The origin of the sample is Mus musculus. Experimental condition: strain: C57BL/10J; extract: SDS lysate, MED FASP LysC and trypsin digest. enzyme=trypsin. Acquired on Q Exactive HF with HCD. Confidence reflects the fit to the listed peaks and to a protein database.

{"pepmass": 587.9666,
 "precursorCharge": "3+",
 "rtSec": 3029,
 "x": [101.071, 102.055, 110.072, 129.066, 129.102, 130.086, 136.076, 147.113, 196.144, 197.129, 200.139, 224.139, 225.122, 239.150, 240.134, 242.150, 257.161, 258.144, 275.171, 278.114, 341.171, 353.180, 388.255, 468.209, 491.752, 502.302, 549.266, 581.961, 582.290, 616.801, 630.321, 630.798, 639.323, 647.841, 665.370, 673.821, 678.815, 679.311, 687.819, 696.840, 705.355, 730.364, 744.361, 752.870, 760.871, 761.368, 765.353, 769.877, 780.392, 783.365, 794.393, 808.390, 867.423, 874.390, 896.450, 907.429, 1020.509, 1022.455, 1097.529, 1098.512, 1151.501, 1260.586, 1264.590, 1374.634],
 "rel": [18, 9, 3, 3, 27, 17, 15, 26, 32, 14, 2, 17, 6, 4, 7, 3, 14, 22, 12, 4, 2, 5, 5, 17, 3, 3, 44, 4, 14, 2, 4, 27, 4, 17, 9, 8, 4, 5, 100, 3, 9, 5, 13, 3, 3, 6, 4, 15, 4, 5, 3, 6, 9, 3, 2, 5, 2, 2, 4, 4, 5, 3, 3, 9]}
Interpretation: QLE[Dehydrated]DGRTLSDYNIQK
Probability correct: 0.85
Mods: dehydration on E3 | Theoretical neutral mass: 1760.8693 Da | Error: +4.9 ppm | Share of listed intensity explained: 77% | Bonds covered: 11 of 14 | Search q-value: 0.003 | Residues whose order the peaks leave open: Q1-L2, G5-R6, T7-L8
Fragment ions: a1 101.071, y1-18 129.102, y1-17 130.086, Imm-Y 136.076, y1 147.113, b2-18 224.139, b2-17 225.122, b2 242.150, y2-18 257.161, y2-17 258.144, y2 275.171, int YN 278.114, b6^2 341.171, b3 353.180, y3 388.255, b4 468.209, b9^2 491.752, y4 502.302, b10^2 549.266, prec-18^3 581.961, prec-17^3 582.290, b11^2 630.798, y11-17^2 639.323, y11^2 647.841, b12-18^2 678.815, b12-17^2 679.311, b12^2 687.819, y12-17^2 696.840, y12^2 705.355, b13^2 744.361, y13^2 760.871, y13^2 iso1 761.368, b7-17 765.353, y6 780.392, b14^2 808.390, y7 867.423, b10 1097.529, b11 1260.586, b12 1374.634